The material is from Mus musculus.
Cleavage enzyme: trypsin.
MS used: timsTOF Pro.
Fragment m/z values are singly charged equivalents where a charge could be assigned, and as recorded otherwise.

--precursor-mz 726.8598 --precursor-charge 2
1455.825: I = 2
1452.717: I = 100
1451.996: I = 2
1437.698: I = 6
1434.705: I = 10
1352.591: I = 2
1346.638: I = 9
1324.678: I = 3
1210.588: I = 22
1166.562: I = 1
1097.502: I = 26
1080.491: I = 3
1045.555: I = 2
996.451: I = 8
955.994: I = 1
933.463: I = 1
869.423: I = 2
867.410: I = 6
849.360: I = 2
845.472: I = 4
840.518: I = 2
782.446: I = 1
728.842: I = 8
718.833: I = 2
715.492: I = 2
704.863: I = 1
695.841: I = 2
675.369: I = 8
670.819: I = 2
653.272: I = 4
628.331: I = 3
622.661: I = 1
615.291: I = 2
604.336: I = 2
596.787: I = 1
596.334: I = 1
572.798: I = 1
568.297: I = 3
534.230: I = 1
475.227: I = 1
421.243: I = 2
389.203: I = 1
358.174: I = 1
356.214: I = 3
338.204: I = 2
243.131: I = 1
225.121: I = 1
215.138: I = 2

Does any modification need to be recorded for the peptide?
Yes. Reportable: hydroxyisobutyrylation on K6 and oxidation on M7.

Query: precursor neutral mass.
First m/z − 1.00728, then × 2: 1451.705 Da.

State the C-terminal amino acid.
Lysine [K].

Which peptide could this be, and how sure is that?
ELITEK[+86.0368]M[+15.9949]EETK, probability 85%; other, probability 15%

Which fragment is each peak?
a2 at 215.138 | b2-H2O at 225.121 | b2 at 243.131 | b3-H2O at 338.204 | b3 at 356.214 | b5-H2O at 568.297 | y9-H2O++ at 596.787 | y5 at 653.272 | y6 at 867.410 | y7 at 996.451 | y8-NH3 at 1080.491 | y8 at 1097.502 | y9 at 1210.588 | p at 1452.717

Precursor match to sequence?
The m/z calculates to 726.8605, so the error is -1.0 ppm.

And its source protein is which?
Protein FAM210A (Fam210a, Q8BGY7), residues 242 to 252.

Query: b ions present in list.
b2 and b3.